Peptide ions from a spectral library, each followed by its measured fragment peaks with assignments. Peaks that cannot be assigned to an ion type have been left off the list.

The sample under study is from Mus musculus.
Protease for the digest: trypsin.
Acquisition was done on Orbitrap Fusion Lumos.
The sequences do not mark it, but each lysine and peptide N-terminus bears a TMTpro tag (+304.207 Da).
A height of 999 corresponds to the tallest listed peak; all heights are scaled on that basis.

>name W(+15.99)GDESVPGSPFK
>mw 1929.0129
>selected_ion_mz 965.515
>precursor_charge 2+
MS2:
224.102 -> I=22 [int PGS-H2O]
242.113 -> I=34 [int PGS]
305.214 -> I=264 [cleaved tag]
451.319 -> I=276 [y1]
479.293 -> I=27 [a1]
486.236 -> I=18 [int PGSPF]
507.287 -> I=87 [b1]
564.309 -> I=40 [b2]
598.386 -> I=29 [y2]
661.326 -> I=27 [b3-H2O]
679.336 -> I=191 [b3]
695.440 -> I=541 [y3]
782.469 -> I=91 [y4]
790.365 -> I=33 [b4-H2O]
808.378 -> I=145 [b4]
839.493 -> I=54 [y5]
867.414 -> I=70 [a5]
877.398 -> I=155 [b5-H2O]
895.411 -> I=381 [b5]
918.536 -> I=82 [y6-H2O]
936.545 -> I=999 [y6]
976.469 -> I=191 [b6-H2O]
994.479 -> I=245 [b6]
1035.616 -> I=45 [y7]
1091.535 -> I=24 [b7]
1122.651 -> I=50 [y8]
1148.554 -> I=30 [b8]
1235.590 -> I=45 [b9]
1461.704 -> I=22 [b11-H2O]
P(correct): 90%

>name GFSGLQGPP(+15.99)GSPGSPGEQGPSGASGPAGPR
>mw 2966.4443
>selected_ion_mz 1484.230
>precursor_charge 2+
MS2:
175.119 -> I=54 [y1]
272.170 -> I=100 [y2]
305.213 -> I=88 [cleaved tag]
312.167 -> I=44 [y3-NH3]
329.192 -> I=117 [y3]
355.160 -> I=64 [int PP(+15.99)GS]
362.235 -> I=256 [b1]
412.182 -> I=43 [int PGEQ]
480.255 -> I=46 [y5-NH3]
481.308 -> I=179 [a2]
497.281 -> I=177 [y5]
509.303 -> I=266 [b2]
554.304 -> I=232 [y6]
568.339 -> I=67 [a3]
596.335 -> I=253 [b3]
641.334 -> I=224 [y7]
653.356 -> I=518 [b4]
738.444 -> I=440 [a5]
752.370 -> I=46 [y9-NH3]
766.440 -> I=619 [b5]
769.392 -> I=133 [y9]
856.431 -> I=50 [y10]
866.503 -> I=210 [a6]
894.498 -> I=999 [b6]
923.524 -> I=43 [a7]
951.519 -> I=815 [b7]
953.480 -> I=194 [y11]
993.471 -> I=87 [y12-NH3]
1008.969 -> I=46 [y23++]
1010.496 -> I=280 [y12]
1048.568 -> I=89 [b8]
1121.533 -> I=101 [y13-NH3]
1138.552 -> I=212 [y13]
1218.649 -> I=98 [b10]
1267.599 -> I=50 [y14]
1277.677 -> I=89 [a11]
1287.670 -> I=58 [b11-H2O]
1305.670 -> I=309 [b11]
1324.615 -> I=72 [y15]
1421.672 -> I=588 [y16]
1475.722 -> I=145 [precursor-NH3++]
1508.711 -> I=72 [y17]
1546.773 -> I=94 [b14]
1565.726 -> I=64 [y18]
1645.750 -> I=59 [y19-NH3]
1662.774 -> I=644 [y19]
1806.822 -> I=49 [y21]
P(correct): 90%

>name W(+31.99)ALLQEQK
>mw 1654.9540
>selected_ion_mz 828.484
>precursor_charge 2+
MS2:
242.150 -> I=30 [int LQ]
258.108 -> I=38 [int QE]
305.214 -> I=329 [cleaved tag]
386.169 -> I=67 [int QEQ]
451.319 -> I=521 [y1]
495.288 -> I=150 [a1]
523.283 -> I=695 [b1]
561.367 -> I=32 [y2-H2O]
562.352 -> I=114 [y2-NH3]
566.325 -> I=261 [a2]
579.378 -> I=354 [y2]
594.320 -> I=744 [b2]
679.409 -> I=280 [a3]
690.411 -> I=89 [y3-H2O]
707.404 -> I=999 [b3]
792.493 -> I=103 [a4]
818.466 -> I=67 [y4-H2O]
820.486 -> I=733 [b4]
836.478 -> I=357 [y4]
920.551 -> I=84 [a5]
948.546 -> I=463 [b5]
1049.595 -> I=68 [a6]
1062.648 -> I=115 [y6]
1077.588 -> I=330 [b6]
1133.681 -> I=123 [y7]
1205.647 -> I=128 [b7]
P(correct): 90%

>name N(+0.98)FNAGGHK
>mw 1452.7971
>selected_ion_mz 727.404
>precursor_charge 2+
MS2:
110.071 -> I=117 [immonium H]
305.213 -> I=446 [cleaved tag]
420.241 -> I=115 [b1]
451.319 -> I=999 [y1]
567.309 -> I=136 [b2]
588.375 -> I=438 [y2]
645.397 -> I=220 [y3]
681.351 -> I=308 [b3]
702.419 -> I=490 [y4]
724.393 -> I=119 [a4]
752.390 -> I=286 [b4]
773.456 -> I=224 [y5]
809.408 -> I=255 [b5]
866.429 -> I=472 [b6]
1003.492 -> I=445 [b7]
P(correct): 99%

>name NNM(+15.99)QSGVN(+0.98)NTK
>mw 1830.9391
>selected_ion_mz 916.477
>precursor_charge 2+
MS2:
305.214 -> I=207 [cleaved tag]
391.263 -> I=116 [a1]
419.257 -> I=308 [b1]
451.320 -> I=405 [y1]
505.305 -> I=194 [a2]
533.300 -> I=320 [b2]
552.368 -> I=297 [y2]
616.338 -> I=158 [b3-CH4SO]
649.384 -> I=52 [y3-NH3]
666.411 -> I=999 [y3]
680.334 -> I=64 [b3]
744.396 -> I=221 [b4-CH4SO]
764.412 -> I=68 [y4-NH3]
781.437 -> I=730 [y4]
808.395 -> I=101 [b4]
831.427 -> I=146 [b5-CH4SO]
880.505 -> I=67 [y5]
888.448 -> I=247 [b6-CH4SO]
895.422 -> I=72 [b5]
907.964 -> I=55 [precursor-NH3++]
937.527 -> I=316 [y6]
952.447 -> I=145 [b6]
987.517 -> I=327 [b7-CH4SO]
1024.557 -> I=214 [y7]
1051.517 -> I=135 [b7]
1102.545 -> I=463 [b8-CH4SO]
1135.589 -> I=71 [y8-NH3]
1152.613 -> I=58 [y8]
1166.542 -> I=117 [b8]
1216.588 -> I=91 [b9-CH4SO]
1235.654 -> I=73 [y9-CH4SO]
1349.698 -> I=51 [y10-CH4SO]
P(correct): 99%

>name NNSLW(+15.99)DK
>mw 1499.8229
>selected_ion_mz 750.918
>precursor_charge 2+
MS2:
305.214 -> I=376 [cleaved tag]
419.255 -> I=247 [b1]
451.319 -> I=999 [y1]
533.299 -> I=310 [b2]
566.344 -> I=223 [y2]
620.331 -> I=400 [b3]
705.419 -> I=222 [a4]
733.416 -> I=670 [b4]
768.420 -> I=435 [y3]
968.537 -> I=159 [y5]
1050.511 -> I=557 [b6]
1082.578 -> I=185 [y6]
P(correct): 90%